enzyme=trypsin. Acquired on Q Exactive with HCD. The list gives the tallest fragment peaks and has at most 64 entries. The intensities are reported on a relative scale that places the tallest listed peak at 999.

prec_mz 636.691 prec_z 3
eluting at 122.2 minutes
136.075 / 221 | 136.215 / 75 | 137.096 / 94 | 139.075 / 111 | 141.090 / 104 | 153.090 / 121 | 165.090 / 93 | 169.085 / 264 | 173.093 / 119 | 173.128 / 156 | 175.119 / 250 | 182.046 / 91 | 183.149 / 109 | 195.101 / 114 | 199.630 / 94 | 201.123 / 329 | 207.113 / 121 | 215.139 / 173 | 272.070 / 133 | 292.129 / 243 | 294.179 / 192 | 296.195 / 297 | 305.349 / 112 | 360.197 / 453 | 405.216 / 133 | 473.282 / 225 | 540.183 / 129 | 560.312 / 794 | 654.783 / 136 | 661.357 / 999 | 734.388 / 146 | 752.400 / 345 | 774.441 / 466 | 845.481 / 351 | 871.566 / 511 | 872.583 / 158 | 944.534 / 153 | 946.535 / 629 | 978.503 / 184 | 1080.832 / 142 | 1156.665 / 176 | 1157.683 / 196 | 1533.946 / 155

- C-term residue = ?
  R (arginine).

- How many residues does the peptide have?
  Peptide length = 17 residues.

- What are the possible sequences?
  VTIYQFPITALTSIANR (confident)

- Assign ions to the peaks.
  136.075 -> immonium Y, 173.093 -> int(TA), 173.128 -> a(2), 175.119 -> y(1), 201.123 -> b(2), 215.139 -> int(TI), 292.129 -> int(YQ), 296.195 -> b(3)-H2O, 360.197 -> y(3), 473.282 -> y(4), 560.312 -> y(5), 661.357 -> y(6), 734.388 -> b(6)-H2O, 752.400 -> b(6), 774.441 -> y(7), 845.481 -> y(8), 946.535 -> y(9), 1156.665 -> y(11)

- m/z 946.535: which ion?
  m/z 946.535 corresponds to y(9), i.e. the last 9 residues (TALTSIANR), charge 1+.

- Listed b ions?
  b2 and b6.

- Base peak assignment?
  The m/z 661.357 peak is y(6), meaning the last 6 residues (TSIANR), charge 1+.

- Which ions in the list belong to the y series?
  y1, y3, y4, y5, y6, y7, y8, y9 and y11.